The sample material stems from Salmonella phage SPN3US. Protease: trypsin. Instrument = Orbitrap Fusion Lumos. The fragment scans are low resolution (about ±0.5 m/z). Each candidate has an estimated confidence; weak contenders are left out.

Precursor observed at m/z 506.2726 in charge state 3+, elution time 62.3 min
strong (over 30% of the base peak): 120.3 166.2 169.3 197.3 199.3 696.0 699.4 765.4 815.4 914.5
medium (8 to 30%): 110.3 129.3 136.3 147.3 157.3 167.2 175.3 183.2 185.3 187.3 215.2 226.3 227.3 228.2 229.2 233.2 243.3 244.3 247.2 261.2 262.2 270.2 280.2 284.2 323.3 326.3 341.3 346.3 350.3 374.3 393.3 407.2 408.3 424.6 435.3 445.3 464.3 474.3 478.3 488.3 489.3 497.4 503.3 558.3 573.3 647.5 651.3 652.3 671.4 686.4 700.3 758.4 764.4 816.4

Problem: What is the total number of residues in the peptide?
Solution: Number of residues: 15.

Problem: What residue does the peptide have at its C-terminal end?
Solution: Lysine, i.e. K.

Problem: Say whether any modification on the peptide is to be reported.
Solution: No, none to report.

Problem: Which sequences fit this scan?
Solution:
- GVIAGDSAFPVELNK, probability 99%

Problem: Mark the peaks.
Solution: 120.3 is imm F, 699.4 is y6, 350.3 is y6++, 503.3 is y4, 261.2 is y2, 341.3 is b4, 671.4 is b8, 374.3 is y3, 157.3 is b2, 323.3 is b4-H2O, 270.2 is b3, 147.3 is y1, 700.3 is y6 iso1

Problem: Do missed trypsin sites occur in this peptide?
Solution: No missed sites.

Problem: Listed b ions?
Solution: b2, b3, b4 and b8.